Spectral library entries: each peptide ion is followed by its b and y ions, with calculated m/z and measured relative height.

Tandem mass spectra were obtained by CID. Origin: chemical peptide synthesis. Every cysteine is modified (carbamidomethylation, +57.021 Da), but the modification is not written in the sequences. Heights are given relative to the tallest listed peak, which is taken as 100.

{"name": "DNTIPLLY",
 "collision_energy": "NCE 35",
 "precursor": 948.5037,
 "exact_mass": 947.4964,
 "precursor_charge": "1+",
 "mz": [505.302,767.430,654.346,295.165,444.209,618.386],
 "intensity": [100.00,48.00,7.00,4.00,2.00,2.00],
 "label": ["y4","b7","b6","y2","b4","y5"]}

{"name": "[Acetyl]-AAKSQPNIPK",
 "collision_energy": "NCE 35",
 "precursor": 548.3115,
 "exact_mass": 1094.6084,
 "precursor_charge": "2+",
 "mz": [783.436,244.166,852.457,568.345,491.788,456.269,739.373,528.278,696.404,426.732,400.219,313.187,357.250,911.531,370.190,471.293,475.259,625.330,185.092,949.510,982.568],
 "intensity": [100.00,89.01,64.99,52.98,35.01,32.01,28.00,21.00,11.00,8.00,7.00,6.00,6.00,6.00,4.00,4.00,4.00,3.00,2.00,2.00,2.00],
 "label": ["y7","y2","b8","y5","y9++","y8++","b7","b5","y6","b8++","b4","b3","y3","y8","b7++","y4","b9++","b6","b2","b9","y9"]}

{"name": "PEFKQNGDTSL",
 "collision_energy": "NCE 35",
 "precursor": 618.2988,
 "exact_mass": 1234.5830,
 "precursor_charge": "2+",
 "mz": [1009.495,509.235,552.751,227.103,569.772,916.416,1017.464,458.712,862.427,374.171,606.273,502.266,744.367,219.134,492.230,734.332,630.325,320.182,505.251,1138.537,372.687,801.389,315.666,435.209,401.198,431.717],
 "intensity": [100.00,47.00,45.00,43.99,42.99,40.99,39.99,30.00,28.00,24.00,24.00,23.00,21.00,20.00,18.99,16.00,15.00,14.00,13.00,8.00,6.00,6.00,5.00,5.00,3.00,2.00],
 "label": ["y9","b9++","b10++","b2","y10++","b8","b9","b8++","y8","b3","y6","b4","b6","y2","y5","y7","b5","y3","y9++","y10","b6++","b7","b5++","y4","b7++","y8++"]}

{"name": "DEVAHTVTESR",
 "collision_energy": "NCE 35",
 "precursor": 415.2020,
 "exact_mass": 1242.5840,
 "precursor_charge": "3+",
 "mz": [500.265,245.077,450.730,492.241,491.727,376.682,246.624,344.145,564.786,391.194,262.151,346.682,535.243,175.119,327.148,427.206,591.310,692.357,752.357,296.158,653.289],
 "intensity": [100.00,36.01,36.01,31.01,28.00,24.00,9.00,9.00,8.00,7.00,4.00,3.00,3.00,2.00,2.00,2.00,2.00,2.00,2.00,1.00,1.00],
 "label": ["y9++","b2","y8++","y4","b9++","b7++","y4++","b3","y10++","y3","y2","y6++","b10++","y1","b6++","b8++","y5","y6","b7","y5++","b6"]}

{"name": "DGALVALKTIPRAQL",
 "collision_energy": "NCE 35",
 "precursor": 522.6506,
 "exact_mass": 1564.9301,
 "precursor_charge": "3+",
 "mz": [584.352,491.800,605.388,661.930,555.853,869.509,292.679,456.245,717.925,244.093,697.436,798.483,357.177,384.734,435.258,768.461,173.056,399.745,487.299,640.366,653.896,982.593],
 "intensity": [100.00,23.00,18.99,16.00,15.00,15.00,7.00,7.00,7.00,6.00,6.00,6.00,5.00,5.00,5.00,3.00,2.00,2.00,2.00,2.00,2.00,2.00],
 "label": ["y5","b10++","y11++","y12++","y10++","b9","y5++","b5","b14++","b3","y6","y7","b4","b8++","b9++","b8","b2","y7++","y4","b7","b13++","b10"]}